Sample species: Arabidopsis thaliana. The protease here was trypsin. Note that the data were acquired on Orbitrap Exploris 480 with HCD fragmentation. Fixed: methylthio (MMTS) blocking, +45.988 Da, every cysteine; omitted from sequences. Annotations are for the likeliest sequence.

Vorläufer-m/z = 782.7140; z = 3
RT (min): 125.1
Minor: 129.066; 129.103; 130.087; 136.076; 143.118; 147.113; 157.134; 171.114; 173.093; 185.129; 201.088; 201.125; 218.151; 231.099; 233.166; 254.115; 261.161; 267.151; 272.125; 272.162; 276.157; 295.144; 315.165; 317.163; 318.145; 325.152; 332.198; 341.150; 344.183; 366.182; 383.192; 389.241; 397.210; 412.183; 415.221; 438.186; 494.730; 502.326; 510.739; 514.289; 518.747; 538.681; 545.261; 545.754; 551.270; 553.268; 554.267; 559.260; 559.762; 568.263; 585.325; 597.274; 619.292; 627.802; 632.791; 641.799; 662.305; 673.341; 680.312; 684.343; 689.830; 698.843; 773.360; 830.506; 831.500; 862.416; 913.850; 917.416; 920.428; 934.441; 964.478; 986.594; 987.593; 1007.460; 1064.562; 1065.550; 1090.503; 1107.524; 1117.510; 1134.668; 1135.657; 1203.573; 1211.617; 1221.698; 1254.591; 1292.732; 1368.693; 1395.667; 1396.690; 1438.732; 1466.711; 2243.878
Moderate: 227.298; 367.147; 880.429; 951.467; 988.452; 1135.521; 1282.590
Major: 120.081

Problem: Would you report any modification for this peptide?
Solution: No, none to report.

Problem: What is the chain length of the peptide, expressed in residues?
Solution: Peptide length = 22 residues.

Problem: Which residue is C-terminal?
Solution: Lysine, K.

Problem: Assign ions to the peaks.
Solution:
y1 +K 147.113
y2 +A 218.151
y3 +C 367.147
y4 +A 438.186
y5 +L 551.270
y6 +E 680.312
y8 +VT 880.429
y9 +A 951.467
y11 +FL 1211.617
b2 +AG 129.066
b7 673.341
b9 +ED 917.416
b10 +A 988.452
b10^2 494.730
b11 +F 1135.521
b11^2 568.263
b12 +F 1282.590
b12^2 641.799
b13 +L 1395.667
b14 +A 1466.711
y1-18 129.103
y1-17 130.087
y2-17 201.125
y6-18 662.305
y8-18 862.416
y9-17 934.441
b11-18 1117.510
b11-18^2 559.260
b12-18^2 632.791
b13-17^2 689.830
a11 1107.524
a12 1254.591
internal-AV-28 143.118
internal-LA-28 157.134
internal-AV 171.114
internal-LA 185.129
internal-TE 231.099
internal-FL-28 233.166
internal-FL 261.161
internal-FF-28 267.151
internal-AVT 272.162
internal-FF 295.144
internal-FLA 332.198
internal-TEL 344.183
internal-AFF 366.182
internal-TELA 415.221
imm F 120.081
b11-18^2 iso1 559.762

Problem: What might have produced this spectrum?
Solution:
#1 AGSFGPREDAFFLAVTELACAK (0.99)

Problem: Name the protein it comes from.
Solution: Acetyl-CoA carboxylase 1 (ACC1, Q38970), residues 1606 to 1627 (not unique: other genes encoding it, 3).

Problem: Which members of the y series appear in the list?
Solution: y1, y2, y3, y4, y5, y6, y8, y9 and y11.